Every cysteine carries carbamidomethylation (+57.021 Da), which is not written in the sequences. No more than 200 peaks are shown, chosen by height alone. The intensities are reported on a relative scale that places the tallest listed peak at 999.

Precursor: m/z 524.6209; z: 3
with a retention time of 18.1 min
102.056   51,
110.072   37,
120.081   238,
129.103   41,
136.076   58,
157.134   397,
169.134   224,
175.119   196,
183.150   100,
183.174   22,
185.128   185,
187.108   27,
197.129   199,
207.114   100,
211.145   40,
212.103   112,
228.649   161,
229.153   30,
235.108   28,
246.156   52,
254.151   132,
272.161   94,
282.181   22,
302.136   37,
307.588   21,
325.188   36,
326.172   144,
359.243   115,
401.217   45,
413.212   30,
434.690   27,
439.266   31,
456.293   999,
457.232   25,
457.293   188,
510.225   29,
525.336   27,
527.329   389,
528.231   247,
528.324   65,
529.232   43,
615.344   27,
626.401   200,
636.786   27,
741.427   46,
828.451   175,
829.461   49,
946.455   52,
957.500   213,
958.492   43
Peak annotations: Imm-E at 102.056; Imm-F at 120.081; a2 at 157.134; internal PV-CO at 169.134; y1 at 175.119; internal PI-CO at 183.150; b2 at 185.128; internal PV at 197.129; internal SF-CO at 207.114; internal PI at 211.145; y4^2 at 228.649; y4^2 13C at 229.153; internal SF at 235.108; y2 at 246.156; b3-H2O at 254.151; b3 at 272.161; internal API at 282.181; internal SDV at 302.136; internal PVE at 326.172; y3 at 359.243; b4-H2O at 401.217; y4-NH3 at 439.266; y4 at 456.293; y4 13C at 457.293; y5 at 527.329; internal PVESD at 528.231; internal PVESD 13C at 529.232; b6 at 615.344; y6 at 626.401; y7 at 741.427; y8 at 828.451; y8 13C at 829.461; b9 at 946.455; y9 at 957.500
Call: ALSFPVESDVAPIAR
Assignment confidence: 99%
Mods: none; Formula: C71H114N18O22; Theoretical neutral mass: 1570.8355 Da; Cleavages seen: 11 of 14; Protein match: Pregnancy zone protein (PZP, P20742); Organism: Homo sapiens; Residues the ladder does not order: A1-L2, F4-V6

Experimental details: Sample species: Homo sapiens. Recorded for this sample: material: serum. Fragmentation used: HCD.